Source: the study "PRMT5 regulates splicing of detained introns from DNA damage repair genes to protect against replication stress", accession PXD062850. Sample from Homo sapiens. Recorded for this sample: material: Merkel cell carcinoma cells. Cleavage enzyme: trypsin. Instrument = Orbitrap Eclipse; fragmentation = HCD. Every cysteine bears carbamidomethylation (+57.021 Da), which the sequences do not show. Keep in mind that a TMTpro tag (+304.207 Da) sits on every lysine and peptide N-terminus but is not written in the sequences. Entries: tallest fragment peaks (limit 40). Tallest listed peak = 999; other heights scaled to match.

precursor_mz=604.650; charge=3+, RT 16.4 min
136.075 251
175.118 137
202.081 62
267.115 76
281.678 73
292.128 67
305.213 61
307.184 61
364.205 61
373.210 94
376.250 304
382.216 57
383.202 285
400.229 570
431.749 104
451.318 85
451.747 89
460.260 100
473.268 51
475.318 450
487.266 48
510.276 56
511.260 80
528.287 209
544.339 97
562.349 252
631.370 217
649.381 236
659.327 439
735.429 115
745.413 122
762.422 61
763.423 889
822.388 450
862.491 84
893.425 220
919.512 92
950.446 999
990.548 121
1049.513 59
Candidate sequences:
* AVSSNVGAYMQPGAR (high)
Mods: only the fixed ones; Share of listed intensity explained: 88%; Bond coverage: 12 of 14; Protein's organism: Homo sapiens
Fragment ions: 136.075 is immonium Y | 175.118 is y1 | 202.081 is internal SN | 292.128 is internal GAY | 305.213 is intact tag | 376.250 is b1 | 382.216 is y4-H2O | 383.202 is y4-NH3 | 400.229 is y4 | 475.318 is b2 | 511.260 is y5-NH3 | 528.287 is y5 | 544.339 is b3-H2O | 562.349 is b3 | 631.370 is b4-H2O | 649.381 is b4 | 659.327 is y6 | 735.429 is a5 | 745.413 is b5-H2O | 763.423 is b5 | 822.388 is y7 | 862.491 is b6 | 893.425 is y8 | 919.512 is b7 | 950.446 is y9 | 990.548 is b8 | 1049.513 is y10